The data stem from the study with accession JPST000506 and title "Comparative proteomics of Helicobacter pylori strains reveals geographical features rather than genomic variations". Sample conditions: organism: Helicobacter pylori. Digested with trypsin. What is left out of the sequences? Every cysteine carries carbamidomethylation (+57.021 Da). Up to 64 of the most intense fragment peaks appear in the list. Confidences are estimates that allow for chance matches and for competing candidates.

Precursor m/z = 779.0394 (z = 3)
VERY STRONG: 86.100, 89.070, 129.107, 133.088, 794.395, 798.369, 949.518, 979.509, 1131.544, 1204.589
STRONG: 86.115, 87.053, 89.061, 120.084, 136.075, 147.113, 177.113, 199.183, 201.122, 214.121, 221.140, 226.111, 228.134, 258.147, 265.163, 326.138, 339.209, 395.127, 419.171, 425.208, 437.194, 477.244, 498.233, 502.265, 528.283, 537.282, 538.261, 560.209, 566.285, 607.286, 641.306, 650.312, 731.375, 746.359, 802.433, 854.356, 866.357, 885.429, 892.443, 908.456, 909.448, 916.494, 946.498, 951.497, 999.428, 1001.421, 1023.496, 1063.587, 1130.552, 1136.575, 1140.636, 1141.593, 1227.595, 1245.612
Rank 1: DNDNTPTLFLPQIALM[Oxidation]AMGEK - weak; else DNDNTPTLFLPQIALMAM[Oxidation]GEK - very weak
These differ only in where the modification sits.
Precursor neutral mass: 2334.096 Da
Peak annotations, taking the likeliest candidate: 147.113 y(1)+ | 979.509 y(9)+ | 1204.589 y(11)+ | 1131.544 b(10)+ | 258.147 y(2)-H2O+ | 731.375 y(7)-CH4SO+ | 854.356 b(8)-NH3+ | 1001.421 b(9)-NH3+